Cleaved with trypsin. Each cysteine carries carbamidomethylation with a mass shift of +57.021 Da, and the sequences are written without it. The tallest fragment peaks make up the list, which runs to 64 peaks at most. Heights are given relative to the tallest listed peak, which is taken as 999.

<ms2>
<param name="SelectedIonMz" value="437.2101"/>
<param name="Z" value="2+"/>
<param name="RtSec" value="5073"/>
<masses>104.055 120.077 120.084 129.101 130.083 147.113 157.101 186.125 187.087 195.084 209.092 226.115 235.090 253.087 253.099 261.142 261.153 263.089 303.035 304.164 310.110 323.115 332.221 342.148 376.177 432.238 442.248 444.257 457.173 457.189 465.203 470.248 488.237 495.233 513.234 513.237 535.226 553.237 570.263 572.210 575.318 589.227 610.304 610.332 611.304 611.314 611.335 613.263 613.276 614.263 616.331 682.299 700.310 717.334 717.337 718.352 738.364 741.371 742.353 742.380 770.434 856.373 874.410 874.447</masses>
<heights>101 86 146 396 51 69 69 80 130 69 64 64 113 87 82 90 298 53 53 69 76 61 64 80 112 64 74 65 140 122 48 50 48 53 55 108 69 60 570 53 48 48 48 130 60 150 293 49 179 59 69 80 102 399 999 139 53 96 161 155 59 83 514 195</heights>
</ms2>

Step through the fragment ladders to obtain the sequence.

Converting the precursor at m/z 437.2101 (2+) to neutral mass gives 872.406 Da.

y series read C-terminus first; origin at water plus a proton (19.018):
y1 147.113: +128.095 = K
y2 261.153: +114.040 = N
y3 376.177: +115.024 = D
y4 513.237: +137.060 = H
y5 570.263: +57.026 = G
y6 717.334: +147.071 = F
Spacing between the final y ion and MH+: 156.08 = a gap that may be G + V (this step gives no order)

b ions read from the N-terminal end; the starting point is a proton (1.007):
b? 304.164: +303.157 = a gap that may be F + R (this step gives no order)
b? 613.276: +309.112 = an open gap
From the last b ion up to MH+ less water: 242.13 = a gap that may be E + L/I, or K + N (this step gives no order)

Putting the steps together: (156.08 Da)FGHDNK. This is not a full sequence.

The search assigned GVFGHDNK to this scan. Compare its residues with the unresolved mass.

GV weighs 156.090, for the gap of 156.08.
Peptide mass: 872.414 Da (calculated).

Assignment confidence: 99%
Peaks accounted for: a2 = 129.101, y1 = 147.113, y2 = 261.153, b3 = 304.164, y3 = 376.177, y4-H2O = 495.233, y4 = 513.237, y5-NH3 = 553.237, y5 = 570.263, b6 = 613.276, y6-NH3 = 700.310, y6 = 717.334